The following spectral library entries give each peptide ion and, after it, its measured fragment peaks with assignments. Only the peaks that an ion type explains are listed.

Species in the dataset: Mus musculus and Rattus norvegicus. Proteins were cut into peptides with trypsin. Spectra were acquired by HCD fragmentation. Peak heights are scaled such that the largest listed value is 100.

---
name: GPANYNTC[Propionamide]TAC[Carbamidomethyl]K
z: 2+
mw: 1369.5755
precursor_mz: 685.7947
moz: [127.09, 129.10, 147.11, 155.08, 226.12, 307.14, 378.18, 479.23, 653.26, 754.31, 868.36, 1031.42, 1145.48, 1216.50]
y: [62, 22, 22, 100, 49, 59, 42, 35, 33, 28, 63, 64, 44, 41]
label: ["a2+", "y1-H2O+", "y1+", "b2+", "b3+", "y2+", "y3+", "y4+", "y5+", "y6+", "y7+", "y8+", "y9+", "y10+"]
Chance of being right: 0.90